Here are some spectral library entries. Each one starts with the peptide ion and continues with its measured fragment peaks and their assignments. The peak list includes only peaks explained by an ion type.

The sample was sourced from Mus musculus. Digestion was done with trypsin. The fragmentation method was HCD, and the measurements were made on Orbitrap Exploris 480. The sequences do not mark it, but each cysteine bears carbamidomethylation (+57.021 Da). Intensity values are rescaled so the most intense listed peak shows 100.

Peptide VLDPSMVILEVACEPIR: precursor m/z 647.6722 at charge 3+
133.0430, 19 "immonium C(cam)"
175.1188, 56 "y1"
185.1644, 60 "a2"
213.1587, 29 "b2"
288.2025, 41 "y2"
316.1340, 15 "PSM internal"
328.1851, 14 "b3"
368.2271, 22 "y3-NH3"
385.2557, 49 "y3"
514.2936, 30 "y4"
528.2833, 22 "PSMVI internal"
643.3097, 42 "b6"
674.3278, 80 "y5"
742.3801, 54 "b7"
745.3646, 100 "y6"
844.4328, 75 "y7"
973.4757, 72 "y8"
1086.5612, 36 "y9"
1199.6454, 20 "y10"
P(correct): 0.90

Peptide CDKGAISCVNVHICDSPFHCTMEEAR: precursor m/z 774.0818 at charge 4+
110.0712, 100 "immonium H"
133.0432, 13 "a1"
175.1189, 19 "y1"
201.1233, 13 "IS internal"
223.1552, 32 "HI-CO internal"
244.1297, 7 "DK internal"
246.1555, 22 "y2"
248.0691, 7 "a2"
251.1503, 37 "HI internal"
272.1620, 6 "AIS internal"
276.0646, 13 "b2"
375.1982, 13 "y3"
404.1559, 5 "b3"
461.1771, 9 "b4"
504.2341, 10 "y4"
517.2122, 20 "y8++"
526.2052, 5 "HICD internal"
532.2168, 9 "b5"
630.6006, 6 "y15+++"
635.2747, 11 "y5"
639.2677, 6 "y10++"
645.3019, 9 "b6"
671.3044, 7 "b12++"
682.7854, 16 "y11++"
736.3265, 26 "y6"
740.3043, 5 "y12++"
769.8204, 5 "p-NH3++++"
770.0647, 5 "p-NH3++++ isotope"
770.3198, 7 "p-NH3++++ 2nd isotope"
817.0098, 6 "y20+++"
820.3152, 15 "y13++"
865.3779, 7 "b15++"
876.8641, 13 "y14++"
877.3661, 15 "y14++ isotope"
896.3605, 45 "y7"
900.3892, 6 "b16-NH3++"
908.8907, 7 "b16++"
909.3882, 8 "b16++ isotope"
945.3879, 20 "y15++"
1022.4469, 5 "b18-NH3++"
1030.9634, 5 "b18++"
1033.4141, 16 "y8"
1051.9474, 7 "y17++"
1105.4711, 6 "b10"
1180.4855, 7 "y9"
1204.5485, 6 "b11"
1225.0081, 6 "y20++"
1277.5461, 6 "y10"
1639.6005, 5 "y13"
P(correct): 0.99

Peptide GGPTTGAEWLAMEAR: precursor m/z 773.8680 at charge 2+
159.0928, 12 "immonium W"
175.1191, 32 "y1"
212.1021, 14 "b3"
246.1556, 21 "y2"
295.1406, 13 "b4-H2O"
375.2031, 8 "y3"
396.1929, 12 "b5-H2O"
506.2375, 18 "y4"
577.2750, 32 "y5"
690.3626, 28 "y6"
876.4484, 54 "y7"
1005.4825, 42 "y8"
1076.5186, 29 "y9"
1133.5411, 100 "y10"
1234.5857, 58 "y11"
1335.6315, 17 "y12"
P(correct): 0.99